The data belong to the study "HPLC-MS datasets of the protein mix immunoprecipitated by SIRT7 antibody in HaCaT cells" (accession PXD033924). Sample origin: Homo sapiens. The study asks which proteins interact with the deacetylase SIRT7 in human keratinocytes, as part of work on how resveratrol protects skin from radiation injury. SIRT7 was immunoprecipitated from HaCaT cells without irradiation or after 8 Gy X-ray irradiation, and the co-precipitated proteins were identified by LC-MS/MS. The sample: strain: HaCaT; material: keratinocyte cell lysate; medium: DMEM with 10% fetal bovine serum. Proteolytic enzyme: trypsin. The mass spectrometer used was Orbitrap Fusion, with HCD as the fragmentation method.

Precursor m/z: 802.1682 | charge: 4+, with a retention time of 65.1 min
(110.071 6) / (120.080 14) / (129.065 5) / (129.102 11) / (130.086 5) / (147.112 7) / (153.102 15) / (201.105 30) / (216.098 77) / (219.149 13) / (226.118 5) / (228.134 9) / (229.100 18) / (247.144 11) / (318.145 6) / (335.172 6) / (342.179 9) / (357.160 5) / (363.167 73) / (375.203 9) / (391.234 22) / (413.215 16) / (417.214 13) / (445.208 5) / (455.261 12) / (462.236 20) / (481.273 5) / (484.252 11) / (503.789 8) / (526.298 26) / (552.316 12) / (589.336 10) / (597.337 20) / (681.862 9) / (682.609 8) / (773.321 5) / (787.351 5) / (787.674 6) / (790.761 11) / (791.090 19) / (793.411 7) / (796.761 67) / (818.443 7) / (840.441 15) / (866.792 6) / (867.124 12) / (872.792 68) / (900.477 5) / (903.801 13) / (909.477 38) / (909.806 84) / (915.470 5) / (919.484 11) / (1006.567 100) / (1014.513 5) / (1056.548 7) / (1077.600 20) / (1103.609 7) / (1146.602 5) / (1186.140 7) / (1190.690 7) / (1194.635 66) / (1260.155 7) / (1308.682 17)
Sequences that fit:
- TNFVQPMPGEGLR(+28.03)PSLPTQAHTTQPTPFK (30%)
- something unlisted (70%)
Measured neutral mass: 3204.644 Da
Peak labels: y1 147.112 | y3 391.234 | y5 589.336 | y7 818.443 | y8 919.484 | y9 1056.548 | y22++ 1194.635 | y22+++ 796.761 | y23++ 1260.155 | y23+++ 840.441 | y24++ 1308.682 | y24+++ 872.792 | y25+++ 915.470 | b2 216.098 | b3 363.167 | b4 462.236 | y1-H2O 129.102 | y1-NH3 130.086 | b4-NH3 445.208 | a3 335.172 | internal PM-CO 201.105 | internal FV-CO 219.149 | internal QP 226.118 | internal VQ 228.134 | internal PM 229.100 | internal FV 247.144 | internal QPM 357.160 | internal FVQ 375.203 | imm H 110.071 | imm F 120.080